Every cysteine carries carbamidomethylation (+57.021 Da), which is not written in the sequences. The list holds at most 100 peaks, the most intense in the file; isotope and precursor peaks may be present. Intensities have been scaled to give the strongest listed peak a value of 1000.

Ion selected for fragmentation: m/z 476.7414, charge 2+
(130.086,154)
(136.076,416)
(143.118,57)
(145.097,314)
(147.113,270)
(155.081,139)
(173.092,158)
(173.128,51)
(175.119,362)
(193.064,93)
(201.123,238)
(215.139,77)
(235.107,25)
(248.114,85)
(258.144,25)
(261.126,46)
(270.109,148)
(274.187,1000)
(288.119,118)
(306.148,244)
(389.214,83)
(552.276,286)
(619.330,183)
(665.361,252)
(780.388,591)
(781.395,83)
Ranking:
  ATDLYDVR, 99%
Modifications: none
Chemical formula: C41H65N11O15
Intensity explained: 72%
Bonds covered: 6 of 7
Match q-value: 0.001
Observed mass: 951.468 Da
Residues the ladder does not order: A1-T2
Labelled peaks: 175.119 y1; 274.187 y2; 389.214 y3; 552.276 y4; 665.361 y5; 780.388 y6; 173.092 b2; 288.119 b3; 155.081 b2-18; 270.109 b3-18; 145.097 a2; 136.076 Imm-Y; 781.395 y6 13C

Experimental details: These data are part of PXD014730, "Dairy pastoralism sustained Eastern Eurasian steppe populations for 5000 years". Ancient dental calculus from individuals at archaeological sites in the Eastern Eurasian steppe was analysed by shotgun proteomics to detect dietary milk proteins. The aim was to date the onset of ruminant and horse dairying across about 5000 years. Experimental condition: organism: Homo sapiens (ancient); material: dental calculus; extract: demineralized, SP3 protein extraction. The digest was prepared with trypsin. Spectra were acquired on Q Exactive.